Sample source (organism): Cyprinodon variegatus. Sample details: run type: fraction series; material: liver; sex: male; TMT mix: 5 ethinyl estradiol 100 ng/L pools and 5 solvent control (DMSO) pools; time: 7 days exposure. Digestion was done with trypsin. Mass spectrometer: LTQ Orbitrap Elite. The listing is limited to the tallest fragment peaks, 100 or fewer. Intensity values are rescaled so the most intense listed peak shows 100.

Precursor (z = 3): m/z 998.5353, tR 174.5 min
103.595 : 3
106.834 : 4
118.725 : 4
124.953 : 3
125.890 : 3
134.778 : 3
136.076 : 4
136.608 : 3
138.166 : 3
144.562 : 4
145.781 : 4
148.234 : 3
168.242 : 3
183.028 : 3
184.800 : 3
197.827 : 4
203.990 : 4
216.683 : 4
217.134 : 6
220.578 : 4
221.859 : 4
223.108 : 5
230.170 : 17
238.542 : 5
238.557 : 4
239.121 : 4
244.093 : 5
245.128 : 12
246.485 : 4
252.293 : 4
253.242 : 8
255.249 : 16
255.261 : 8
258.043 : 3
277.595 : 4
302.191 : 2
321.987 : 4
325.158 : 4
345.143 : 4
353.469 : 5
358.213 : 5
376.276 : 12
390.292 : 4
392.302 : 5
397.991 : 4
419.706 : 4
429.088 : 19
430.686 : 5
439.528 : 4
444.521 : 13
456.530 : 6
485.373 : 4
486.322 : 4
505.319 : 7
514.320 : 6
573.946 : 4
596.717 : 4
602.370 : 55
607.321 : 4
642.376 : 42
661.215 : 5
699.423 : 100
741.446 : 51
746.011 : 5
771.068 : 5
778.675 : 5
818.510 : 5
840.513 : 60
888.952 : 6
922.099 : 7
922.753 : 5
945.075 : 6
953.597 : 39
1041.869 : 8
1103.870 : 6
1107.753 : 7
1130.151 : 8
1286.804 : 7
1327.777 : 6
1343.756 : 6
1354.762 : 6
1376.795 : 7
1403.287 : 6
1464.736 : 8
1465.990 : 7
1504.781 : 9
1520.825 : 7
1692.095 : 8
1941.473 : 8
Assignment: (+229.16)-GNIQVVIPFLTESYSSSQDPPEK(+229.16)
How sure: 0.90
Lower-ranked matches: none
Modifications: a TMT 6/10/11-plex tag on the N-terminus and a TMT 6/10/11-plex tag on K23 | Calculated monoisotopic mass: 2992.5799 Da | Share of listed intensity explained: 52% | Cleavages seen: 9 of 22 | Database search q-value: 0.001 | Order not fixed by the main ion series: G1-I3, P8-D19
Peak annotations: imm Y at 136.076 | int PF-CO at 217.134 | intact tag at 230.170 | int QD at 244.093 | int PF at 245.128 | int IPF at 358.213 | y1 at 376.276 | a3 at 486.322 | y2 at 505.319 | b3 at 514.320 | y3 at 602.370 | b4 at 642.376 | y4 at 699.423 | b5 at 741.446 | b6 at 840.513 | b7 at 953.597